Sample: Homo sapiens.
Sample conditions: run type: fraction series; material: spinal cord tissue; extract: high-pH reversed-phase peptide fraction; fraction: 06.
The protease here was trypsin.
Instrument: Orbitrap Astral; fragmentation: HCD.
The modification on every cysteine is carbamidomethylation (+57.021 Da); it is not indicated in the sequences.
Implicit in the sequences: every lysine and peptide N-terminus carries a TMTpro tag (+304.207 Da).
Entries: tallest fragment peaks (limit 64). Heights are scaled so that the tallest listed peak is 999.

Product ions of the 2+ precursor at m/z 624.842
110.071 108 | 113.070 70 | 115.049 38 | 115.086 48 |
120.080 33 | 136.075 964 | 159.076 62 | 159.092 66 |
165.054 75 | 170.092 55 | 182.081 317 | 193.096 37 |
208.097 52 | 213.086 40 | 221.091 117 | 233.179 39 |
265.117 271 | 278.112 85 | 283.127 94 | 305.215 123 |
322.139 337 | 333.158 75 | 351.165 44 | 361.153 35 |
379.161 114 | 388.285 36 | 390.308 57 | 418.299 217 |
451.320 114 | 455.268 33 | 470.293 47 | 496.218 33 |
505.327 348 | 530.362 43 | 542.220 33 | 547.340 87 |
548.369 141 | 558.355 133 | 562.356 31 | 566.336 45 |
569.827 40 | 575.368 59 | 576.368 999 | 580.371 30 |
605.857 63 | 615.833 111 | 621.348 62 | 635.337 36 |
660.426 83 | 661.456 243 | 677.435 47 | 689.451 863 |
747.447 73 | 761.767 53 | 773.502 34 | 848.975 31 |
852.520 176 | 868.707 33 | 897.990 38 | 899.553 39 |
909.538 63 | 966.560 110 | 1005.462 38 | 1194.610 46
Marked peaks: 182.081 -> y1 +Y, 283.127 -> y2 +T, 418.299 -> b1 +L, 505.327 -> b2 +S, 576.368 -> b3 +A, 689.451 -> b4 +I, 852.520 -> b5 +Y, 909.538 -> b6 +G, 966.560 -> b7 +G, 265.117 -> y2-H2O, 322.139 -> y3-H2O, 379.161 -> y4-H2O, 542.220 -> y5-H2O, 558.355 -> b3-H2O, 390.308 -> a1, 548.369 -> a3, 661.456 -> a4, 615.833 -> parent-H2O²⁺, 115.049 -> int. GG, 159.076 -> int. SA, 193.096 -> int. YG-CO, 221.091 -> int. YG, 278.112 -> int. YGG, 136.075 -> imm. Y, 305.215 -> whole tag
Sequences that fit:
1) LSAIYGGTY [99%]
Mods: only the fixed ones
Formula: C52[13C]7H90N10[15N]2O17
Monoisotopic mass: 1247.6722 Da
Neutral mass: 1247.669 Da
Specificity: one end was not made by the enzyme